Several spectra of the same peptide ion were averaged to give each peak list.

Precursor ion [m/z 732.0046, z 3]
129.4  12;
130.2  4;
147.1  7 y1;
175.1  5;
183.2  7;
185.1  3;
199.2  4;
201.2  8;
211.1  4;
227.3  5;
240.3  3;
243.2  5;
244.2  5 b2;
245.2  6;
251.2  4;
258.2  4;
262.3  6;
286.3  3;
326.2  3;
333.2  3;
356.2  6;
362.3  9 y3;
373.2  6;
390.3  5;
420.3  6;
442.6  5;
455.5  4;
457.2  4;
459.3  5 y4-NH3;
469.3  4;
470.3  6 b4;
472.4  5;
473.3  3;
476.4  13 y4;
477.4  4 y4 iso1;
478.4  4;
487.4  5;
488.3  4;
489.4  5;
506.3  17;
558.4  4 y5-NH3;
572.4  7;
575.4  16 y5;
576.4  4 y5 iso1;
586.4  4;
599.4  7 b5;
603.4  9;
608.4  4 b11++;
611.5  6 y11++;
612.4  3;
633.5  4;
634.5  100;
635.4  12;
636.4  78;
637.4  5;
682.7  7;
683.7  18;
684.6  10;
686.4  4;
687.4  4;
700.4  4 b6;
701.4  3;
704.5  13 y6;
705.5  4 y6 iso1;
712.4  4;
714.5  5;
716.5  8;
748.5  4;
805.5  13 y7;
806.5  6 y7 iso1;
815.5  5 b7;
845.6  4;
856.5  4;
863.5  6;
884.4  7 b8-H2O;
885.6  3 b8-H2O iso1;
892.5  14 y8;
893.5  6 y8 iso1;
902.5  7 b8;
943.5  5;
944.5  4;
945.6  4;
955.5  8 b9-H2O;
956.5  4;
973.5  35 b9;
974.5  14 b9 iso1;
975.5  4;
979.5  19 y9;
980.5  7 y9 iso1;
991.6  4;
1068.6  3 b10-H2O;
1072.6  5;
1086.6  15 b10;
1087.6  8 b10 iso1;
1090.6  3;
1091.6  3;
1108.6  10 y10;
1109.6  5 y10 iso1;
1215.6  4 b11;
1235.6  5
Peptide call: KDPEETDSALESSTEVNSQK, 99%
Elemental formula: C88H144N24O41
Calculated mass: 2192.9921 Da
Backbone bonds with an ion: 16 of 19
Residues the ladder does not order: K1-D2, P3-E4, S18-Q19

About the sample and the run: This one is from Zea mays. Precursors were fragmented using HCD. The fragment scans are low resolution (about ±0.5 m/z).